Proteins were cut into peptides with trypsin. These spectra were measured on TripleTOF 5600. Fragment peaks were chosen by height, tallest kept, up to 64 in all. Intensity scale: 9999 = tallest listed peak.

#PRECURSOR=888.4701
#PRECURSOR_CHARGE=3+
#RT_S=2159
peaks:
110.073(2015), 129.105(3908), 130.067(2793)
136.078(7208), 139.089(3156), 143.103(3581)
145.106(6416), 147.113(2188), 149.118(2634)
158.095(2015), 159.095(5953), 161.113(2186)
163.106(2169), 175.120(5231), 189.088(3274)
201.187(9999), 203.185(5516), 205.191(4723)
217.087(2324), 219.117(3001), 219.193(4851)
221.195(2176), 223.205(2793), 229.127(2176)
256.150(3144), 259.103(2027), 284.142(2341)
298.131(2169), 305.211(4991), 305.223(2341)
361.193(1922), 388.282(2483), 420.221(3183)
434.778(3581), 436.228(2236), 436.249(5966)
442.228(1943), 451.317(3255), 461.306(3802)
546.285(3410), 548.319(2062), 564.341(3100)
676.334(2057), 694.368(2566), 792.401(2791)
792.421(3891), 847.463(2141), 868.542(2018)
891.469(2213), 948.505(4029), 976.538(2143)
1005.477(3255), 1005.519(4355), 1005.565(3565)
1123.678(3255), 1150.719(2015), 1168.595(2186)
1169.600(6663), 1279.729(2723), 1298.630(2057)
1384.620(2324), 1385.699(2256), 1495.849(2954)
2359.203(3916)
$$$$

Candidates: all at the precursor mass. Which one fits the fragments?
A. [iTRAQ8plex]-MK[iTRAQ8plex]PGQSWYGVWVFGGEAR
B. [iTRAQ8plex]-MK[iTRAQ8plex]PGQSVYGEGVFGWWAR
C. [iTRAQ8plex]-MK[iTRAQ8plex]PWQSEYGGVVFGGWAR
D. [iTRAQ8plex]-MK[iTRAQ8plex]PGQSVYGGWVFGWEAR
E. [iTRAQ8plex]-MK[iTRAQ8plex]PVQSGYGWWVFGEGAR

(C)
Matched b and y ions: 4 for A, 4 for B, 11 for C, 4 for D and 5 for E.

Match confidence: 99%
Marked peaks: 136.08 -> Y immonium | 158.10 -> y1-NH3+ | 175.12 -> y1+ | 229.13 -> y2-NH3+ | 305.21 -> tag ion | 434.78 -> b2++ | 436.25 -> b1+ | 546.29 -> y5+ | 792.42 -> y7+ | 868.54 -> b2+ | 891.47 -> y8+ | 948.51 -> y9+ | 1005.52 -> y10+ | 1168.60 -> y11+ | 1279.73 -> b5+